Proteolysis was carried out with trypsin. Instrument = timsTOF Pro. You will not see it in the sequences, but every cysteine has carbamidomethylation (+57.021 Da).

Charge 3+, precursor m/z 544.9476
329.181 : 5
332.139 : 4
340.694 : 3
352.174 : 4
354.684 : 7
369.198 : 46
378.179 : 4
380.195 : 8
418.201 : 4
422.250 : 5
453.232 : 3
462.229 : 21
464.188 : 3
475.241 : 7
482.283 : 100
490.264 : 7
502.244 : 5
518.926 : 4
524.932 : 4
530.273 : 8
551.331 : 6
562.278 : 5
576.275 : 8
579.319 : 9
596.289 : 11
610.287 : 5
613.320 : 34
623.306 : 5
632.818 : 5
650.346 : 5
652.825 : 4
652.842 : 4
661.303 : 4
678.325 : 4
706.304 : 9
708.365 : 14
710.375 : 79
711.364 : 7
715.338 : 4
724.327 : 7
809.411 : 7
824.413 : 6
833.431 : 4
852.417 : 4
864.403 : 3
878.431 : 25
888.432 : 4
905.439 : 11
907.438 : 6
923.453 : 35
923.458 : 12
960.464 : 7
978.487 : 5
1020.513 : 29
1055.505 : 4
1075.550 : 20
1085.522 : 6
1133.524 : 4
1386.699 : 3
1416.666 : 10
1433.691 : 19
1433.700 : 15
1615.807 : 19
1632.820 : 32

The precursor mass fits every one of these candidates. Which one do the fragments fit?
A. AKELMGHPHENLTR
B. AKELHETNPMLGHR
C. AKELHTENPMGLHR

Final answer: B, AKELHETNPMLGHR.

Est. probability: 0.99
Peak labels: 369.20 y3; 482.28 y4; 613.32 y5; 710.38 y6; 824.41 y7; 596.29 y10++; 652.83 y11++; 1433.70 y12; 329.18 b3; 579.32 b5; 708.37 b6; 354.68 b6++; 809.41 b7; 923.46 b8; 462.23 b8++; 1020.51 b9; 576.28 b10++; 632.82 b11++; 352.17 y3-NH3; 1416.67 y12-NH3; 905.44 b8-H2O; 453.23 b8-H2O++; 502.24 b9-NH3++; 1133.52 b10-H2O; 551.33 a5; 1632.82 parent